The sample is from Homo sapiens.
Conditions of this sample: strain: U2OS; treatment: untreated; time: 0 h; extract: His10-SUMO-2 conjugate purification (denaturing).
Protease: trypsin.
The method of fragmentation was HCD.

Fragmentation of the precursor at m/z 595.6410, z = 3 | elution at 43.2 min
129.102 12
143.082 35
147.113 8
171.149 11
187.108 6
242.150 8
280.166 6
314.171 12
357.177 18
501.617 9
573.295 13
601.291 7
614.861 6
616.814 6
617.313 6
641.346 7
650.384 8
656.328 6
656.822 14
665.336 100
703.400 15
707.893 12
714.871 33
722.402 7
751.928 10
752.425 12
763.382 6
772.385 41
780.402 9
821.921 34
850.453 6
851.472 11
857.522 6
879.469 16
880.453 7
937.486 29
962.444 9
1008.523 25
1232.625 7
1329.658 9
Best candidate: [Carbamyl]-VVDVPSHASQSARFNK (0.99)
Formula: C76H121N25O25 | Error: +2.6 ppm | Share of listed intensity explained: 71% | Cleavages seen: 11 of 15 | Protein: Atrophin-1 (ATN1, P54259) | Residues: 753-768 | Stretches of unproven order: S11-N15
Fragment matches:
129.10 y1-H2O
143.08 b1
147.11 y1
242.15 b2
314.17 int. VDV
357.18 b3
573.30 y10(2+)
616.81 y11(2+)
617.31 y11(2+) M+1
656.33 y12-H2O(2+)
656.82 y12-NH3(2+)
665.34 y12(2+)
714.87 y13(2+)
722.40 y6
763.38 y14-H2O(2+)
772.39 y14(2+)
821.92 y15(2+)
850.45 y7
937.49 y8
1008.52 y9
1329.66 y12